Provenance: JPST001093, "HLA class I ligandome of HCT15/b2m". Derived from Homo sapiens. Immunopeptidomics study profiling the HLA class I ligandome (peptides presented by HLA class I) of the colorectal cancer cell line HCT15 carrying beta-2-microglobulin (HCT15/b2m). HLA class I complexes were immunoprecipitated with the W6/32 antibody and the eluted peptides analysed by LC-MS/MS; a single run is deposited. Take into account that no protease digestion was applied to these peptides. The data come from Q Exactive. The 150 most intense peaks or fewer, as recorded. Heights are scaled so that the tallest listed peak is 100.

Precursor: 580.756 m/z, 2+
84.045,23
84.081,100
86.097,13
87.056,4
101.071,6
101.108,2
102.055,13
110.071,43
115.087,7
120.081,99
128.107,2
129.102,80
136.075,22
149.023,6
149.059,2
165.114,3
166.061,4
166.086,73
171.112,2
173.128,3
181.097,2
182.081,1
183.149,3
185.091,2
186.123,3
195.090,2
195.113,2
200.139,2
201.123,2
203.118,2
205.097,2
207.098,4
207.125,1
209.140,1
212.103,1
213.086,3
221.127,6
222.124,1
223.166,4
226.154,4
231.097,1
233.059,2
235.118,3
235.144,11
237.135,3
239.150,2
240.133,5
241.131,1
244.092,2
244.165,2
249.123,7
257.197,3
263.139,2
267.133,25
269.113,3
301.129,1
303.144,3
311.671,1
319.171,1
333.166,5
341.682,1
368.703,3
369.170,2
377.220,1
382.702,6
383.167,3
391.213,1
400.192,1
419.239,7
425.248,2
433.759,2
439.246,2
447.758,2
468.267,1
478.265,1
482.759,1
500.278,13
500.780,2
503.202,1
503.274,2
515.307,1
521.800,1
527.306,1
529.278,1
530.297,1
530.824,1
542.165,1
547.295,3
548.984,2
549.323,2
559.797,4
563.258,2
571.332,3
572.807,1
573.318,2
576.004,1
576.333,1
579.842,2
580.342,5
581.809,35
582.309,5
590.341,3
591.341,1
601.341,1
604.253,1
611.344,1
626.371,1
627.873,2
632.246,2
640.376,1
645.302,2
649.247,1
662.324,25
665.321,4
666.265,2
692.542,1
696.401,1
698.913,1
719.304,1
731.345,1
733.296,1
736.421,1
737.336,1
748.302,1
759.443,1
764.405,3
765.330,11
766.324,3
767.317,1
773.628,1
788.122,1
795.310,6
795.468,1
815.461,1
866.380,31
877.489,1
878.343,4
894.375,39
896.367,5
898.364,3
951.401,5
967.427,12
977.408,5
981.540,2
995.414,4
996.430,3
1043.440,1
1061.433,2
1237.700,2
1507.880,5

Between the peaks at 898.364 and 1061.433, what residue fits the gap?
The interval measures 163.069 and matches tyrosine (Y), residue mass 163.063.

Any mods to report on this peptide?
Modifications to report: none.

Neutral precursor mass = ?
The calculation (m/z − 1.00728) × 2 returns 1159.497 Da.

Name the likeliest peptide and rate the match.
{"VYRQDCETF": "99%"}

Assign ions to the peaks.
120.081 imm(F), 166.086 y1+, 894.375 b7+, 866.380 a7+, 662.324 b5+, 267.133 y2+, 84.045 imm(E-H2O), 136.075 imm(Y), 102.055 imm(E), 967.427 a8+, 765.330 b6+, 235.144 a2+, 249.123 y2-H2O+, 419.239 b3+, 101.071 imm(Q), 977.408 b8-H2O+, 995.414 b8+, 898.364 y7+, 383.167 b6++, 547.295 b4+, 263.139 b2+, 563.258 int YRQD, 645.302 b5-NH3+, 1061.433 y8+, 737.336 a6+, 503.202 int RQDC, 400.192 int RQD, 748.302 b6-NH3+

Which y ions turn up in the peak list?
y1, y2, y7 and y8.